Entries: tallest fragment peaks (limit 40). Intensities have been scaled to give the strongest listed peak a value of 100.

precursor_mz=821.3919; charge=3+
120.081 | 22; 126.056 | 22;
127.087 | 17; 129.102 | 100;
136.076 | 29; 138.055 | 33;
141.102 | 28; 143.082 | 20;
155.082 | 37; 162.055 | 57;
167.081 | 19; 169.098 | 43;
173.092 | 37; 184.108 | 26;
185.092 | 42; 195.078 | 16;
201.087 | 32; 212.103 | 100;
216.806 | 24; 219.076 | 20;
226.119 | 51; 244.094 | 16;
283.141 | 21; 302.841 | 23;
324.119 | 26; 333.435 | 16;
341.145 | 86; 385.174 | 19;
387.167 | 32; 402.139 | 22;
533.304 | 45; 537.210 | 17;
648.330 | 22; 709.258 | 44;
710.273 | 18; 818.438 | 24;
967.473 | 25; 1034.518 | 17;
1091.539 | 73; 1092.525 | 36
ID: STPNEPAESGTATKGSEAVDSTLGR
ID confidence: probable, 90%
Close rivals: none close
Modified residues: none; Chemical formula: C99H164N30O43; Calculated monoisotopic mass: 2461.1569 Da; Backbone bonds with an ion: 6 of 24; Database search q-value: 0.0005; Neutral mass: 2461.154 Da; Specificity: one end was not made by the enzyme; Order not fixed by the main ion series: S1-E5, P6-K14, S16-E17, A18-V19, S21-R25
Explained peaks: 533.304: y5+; 648.330: y6+; 818.438: y8+; 967.473: y20++; 1034.518: y10+; 1091.539: y11+

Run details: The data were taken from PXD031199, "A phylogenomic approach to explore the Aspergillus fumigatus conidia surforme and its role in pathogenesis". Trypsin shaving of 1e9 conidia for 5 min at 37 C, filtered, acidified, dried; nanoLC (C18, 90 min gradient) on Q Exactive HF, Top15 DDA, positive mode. Experimental condition: material: conidial surface peptides (trypsin shaving); medium: potato dextrose agar. The peptides result from digestion with trypsin. Source instrument: Q Exactive HF.